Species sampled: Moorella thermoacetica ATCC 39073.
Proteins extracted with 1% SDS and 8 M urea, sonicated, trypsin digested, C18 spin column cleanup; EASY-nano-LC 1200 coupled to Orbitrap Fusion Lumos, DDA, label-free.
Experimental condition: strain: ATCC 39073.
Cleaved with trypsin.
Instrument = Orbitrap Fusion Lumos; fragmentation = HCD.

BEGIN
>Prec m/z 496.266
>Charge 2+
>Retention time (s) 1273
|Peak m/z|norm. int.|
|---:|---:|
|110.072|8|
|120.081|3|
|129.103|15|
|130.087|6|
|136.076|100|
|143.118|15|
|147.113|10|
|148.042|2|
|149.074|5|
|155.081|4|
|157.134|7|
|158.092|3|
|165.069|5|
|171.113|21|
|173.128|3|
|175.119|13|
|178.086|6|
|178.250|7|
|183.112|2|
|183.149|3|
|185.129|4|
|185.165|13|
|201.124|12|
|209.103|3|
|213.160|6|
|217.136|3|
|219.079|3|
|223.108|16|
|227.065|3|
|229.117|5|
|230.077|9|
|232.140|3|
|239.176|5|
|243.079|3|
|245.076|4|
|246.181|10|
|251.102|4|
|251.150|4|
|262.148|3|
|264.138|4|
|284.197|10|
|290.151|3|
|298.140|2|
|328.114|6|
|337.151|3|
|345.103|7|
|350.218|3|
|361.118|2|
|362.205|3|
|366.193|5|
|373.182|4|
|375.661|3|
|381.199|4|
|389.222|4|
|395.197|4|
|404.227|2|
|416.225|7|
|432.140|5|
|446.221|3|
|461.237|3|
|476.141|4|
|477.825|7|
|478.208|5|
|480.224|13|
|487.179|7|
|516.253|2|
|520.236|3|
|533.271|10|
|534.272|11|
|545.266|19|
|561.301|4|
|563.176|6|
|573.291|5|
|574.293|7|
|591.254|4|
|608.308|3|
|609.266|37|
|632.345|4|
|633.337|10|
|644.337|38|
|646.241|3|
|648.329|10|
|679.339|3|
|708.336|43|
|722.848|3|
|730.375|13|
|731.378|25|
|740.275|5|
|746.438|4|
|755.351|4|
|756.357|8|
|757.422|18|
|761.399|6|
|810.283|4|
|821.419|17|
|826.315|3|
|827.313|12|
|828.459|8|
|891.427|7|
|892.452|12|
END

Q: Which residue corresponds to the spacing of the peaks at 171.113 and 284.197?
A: The gap is 113.084, which matches leucine or isoleucine (L/I), residue mass 113.084.

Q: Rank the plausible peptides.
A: VAIVETM[Oxidation]GR
Reliability: 99%
Also possible: none

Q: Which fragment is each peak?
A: a2 (143.12), y1-NH3 (158.09), b2 (171.11), y1 (175.12), y2 (232.14), b3 (284.20), y4-CH4SO (416.23), y4 (480.22), y5-CH4SO (545.27), y5-H2O (591.25), y5 (609.27), y6-CH4SO (644.34), y6 (708.34), y7-CH4SO (757.42), y7 (821.42), y8-CH4SO (828.46), y8 (892.45)